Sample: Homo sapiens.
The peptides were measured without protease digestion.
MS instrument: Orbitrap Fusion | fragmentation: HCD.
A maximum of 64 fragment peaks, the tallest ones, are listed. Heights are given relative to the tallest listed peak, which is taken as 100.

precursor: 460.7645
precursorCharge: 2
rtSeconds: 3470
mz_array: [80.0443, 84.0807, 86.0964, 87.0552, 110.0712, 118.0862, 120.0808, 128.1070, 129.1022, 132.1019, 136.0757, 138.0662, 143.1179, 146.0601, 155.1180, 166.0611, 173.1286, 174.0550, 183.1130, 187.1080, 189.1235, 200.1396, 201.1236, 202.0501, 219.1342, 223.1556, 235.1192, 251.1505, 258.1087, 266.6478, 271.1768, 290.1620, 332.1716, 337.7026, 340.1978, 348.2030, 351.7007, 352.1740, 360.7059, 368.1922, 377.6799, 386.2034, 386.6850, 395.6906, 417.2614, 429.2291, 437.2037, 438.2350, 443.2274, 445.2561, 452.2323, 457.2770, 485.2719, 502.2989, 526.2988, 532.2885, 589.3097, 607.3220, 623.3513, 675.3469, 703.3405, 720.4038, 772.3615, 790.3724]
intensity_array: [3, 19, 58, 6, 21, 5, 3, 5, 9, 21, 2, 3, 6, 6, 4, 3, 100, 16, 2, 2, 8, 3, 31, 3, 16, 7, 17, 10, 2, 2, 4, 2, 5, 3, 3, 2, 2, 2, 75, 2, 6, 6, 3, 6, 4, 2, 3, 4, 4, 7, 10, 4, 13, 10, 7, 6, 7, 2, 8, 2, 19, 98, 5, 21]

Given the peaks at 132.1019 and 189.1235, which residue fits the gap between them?
A gap of 57.0216 fits glycine (G), residue mass 57.0215.

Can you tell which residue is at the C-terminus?
L/I, that is, leucine or isoleucine.

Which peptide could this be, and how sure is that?
SLPPHLSGI (confidence 0.99)

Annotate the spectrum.
* 86.0964 = Imm-L/I
* 110.0712 = Imm-H
* 132.1019 = y1
* 173.1286 = a2
* 183.1130 = b2-18
* 189.1235 = y2
* 201.1236 = b2
* 223.1556 = HL-28 internal
* 235.1192 = PH internal
* 251.1505 = HL internal
* 266.6478 = b5^2+
* 332.1716 = PPH internal
* 348.2030 = PHL internal
* 351.7007 = y7-18^2+
* 360.7059 = y7^2+
* 445.2561 = LPPH internal
* 526.2988 = y5
* 532.2885 = b5
* 589.3097 = PPHLSG internal
* 623.3513 = y6
* 720.4038 = y7

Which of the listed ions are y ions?
y1, y2, y5, y6 and y7.

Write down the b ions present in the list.
b2 and b5.

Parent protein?
Tetratricopeptide repeat protein 14 (TTC14, Q96N46), residues 211 to 219.

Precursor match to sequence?
Calc. m/z 460.7636, error +1.9 ppm.